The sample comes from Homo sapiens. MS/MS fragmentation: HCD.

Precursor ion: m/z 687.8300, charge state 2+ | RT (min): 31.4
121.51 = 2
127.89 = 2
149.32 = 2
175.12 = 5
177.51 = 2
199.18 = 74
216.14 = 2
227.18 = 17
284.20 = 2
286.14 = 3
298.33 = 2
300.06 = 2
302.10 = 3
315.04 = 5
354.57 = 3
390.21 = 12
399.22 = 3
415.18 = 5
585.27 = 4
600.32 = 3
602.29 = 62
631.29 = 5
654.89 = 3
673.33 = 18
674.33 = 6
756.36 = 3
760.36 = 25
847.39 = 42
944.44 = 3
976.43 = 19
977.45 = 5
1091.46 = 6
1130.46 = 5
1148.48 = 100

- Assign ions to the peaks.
  1148.48 [y11], 199.18 [a2], 602.29 [y5], 847.39 [y8], 760.36 [y7], 976.43 [y9], 673.33 [y6], 227.18 [b2], 390.21 [y3], 1091.46 [y10], 175.12 [y1], 631.29 [y12(2+)], 415.18 [int IGDE], 585.27 [y5-17], 399.22 [b4], 302.10 [int GDE], 286.14 [int IGD], 284.20 [b3]

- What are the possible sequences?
  LIGDESSAPDSQR
Probability correct: 0.99

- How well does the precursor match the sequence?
  Calc. m/z 687.8284, error +2.3 ppm.

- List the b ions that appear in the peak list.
  b2, b3 and b4.

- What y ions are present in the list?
  y1, y3, y5, y6, y7, y8, y9, y10, y11 and y12.

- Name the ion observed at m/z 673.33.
  The annotation at m/z 673.33 is y6, which stands for the last 6 residues (APDSQR), charge 1+.